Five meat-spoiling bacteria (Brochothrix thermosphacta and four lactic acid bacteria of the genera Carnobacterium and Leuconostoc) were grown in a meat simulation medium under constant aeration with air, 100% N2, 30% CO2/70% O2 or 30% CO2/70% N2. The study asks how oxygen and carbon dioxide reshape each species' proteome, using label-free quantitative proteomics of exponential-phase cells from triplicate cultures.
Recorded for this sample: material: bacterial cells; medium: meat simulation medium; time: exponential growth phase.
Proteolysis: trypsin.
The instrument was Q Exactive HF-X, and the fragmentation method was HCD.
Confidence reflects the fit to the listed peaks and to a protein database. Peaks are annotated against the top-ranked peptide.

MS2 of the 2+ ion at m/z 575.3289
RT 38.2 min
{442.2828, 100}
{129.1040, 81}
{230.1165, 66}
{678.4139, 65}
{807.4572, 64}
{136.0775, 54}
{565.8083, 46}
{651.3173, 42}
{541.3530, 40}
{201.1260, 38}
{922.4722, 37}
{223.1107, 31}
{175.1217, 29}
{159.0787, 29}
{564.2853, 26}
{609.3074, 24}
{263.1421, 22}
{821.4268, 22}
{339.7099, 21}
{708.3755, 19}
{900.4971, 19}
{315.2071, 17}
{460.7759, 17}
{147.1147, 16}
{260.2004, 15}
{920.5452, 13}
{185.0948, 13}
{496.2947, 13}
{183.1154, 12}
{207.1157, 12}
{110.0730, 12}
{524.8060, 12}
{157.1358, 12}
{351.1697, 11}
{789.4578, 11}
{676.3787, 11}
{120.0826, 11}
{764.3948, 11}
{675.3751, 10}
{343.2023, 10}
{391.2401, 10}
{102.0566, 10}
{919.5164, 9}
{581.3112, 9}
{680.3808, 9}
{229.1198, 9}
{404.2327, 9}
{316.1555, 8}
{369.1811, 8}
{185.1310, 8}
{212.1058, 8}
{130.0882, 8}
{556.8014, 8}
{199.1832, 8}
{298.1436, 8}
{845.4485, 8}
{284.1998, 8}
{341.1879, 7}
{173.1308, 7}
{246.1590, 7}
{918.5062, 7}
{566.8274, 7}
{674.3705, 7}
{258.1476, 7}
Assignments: 102.0566 (imm E), 110.0730 (imm H), 157.1358 (int AI-CO), 159.0787 (b2), 175.1217 (y1), 185.1310 (int AI), 212.1058 (b3-H2O), 230.1165 (b3), 246.1590 (y2), 315.2071 (a4), 339.7099 (y6(2+)), 343.2023 (b4), 404.2327 (y7(2+)), 442.2828 (y4), 460.7759 (y8(2+)), 496.2947 (y9(2+)), 524.8060 (y10(2+)), 541.3530 (y5), 581.3112 (a6), 609.3074 (b6), 678.4139 (y6), 680.3808 (a7), 708.3755 (b7), 807.4572 (y7), 920.5452 (y8)
Hits:
  TGAIEHVPVAR | 99%
Modified residues: none
Theoretical neutral mass: 1148.6302 Da
Specificity: one end was not made by the enzyme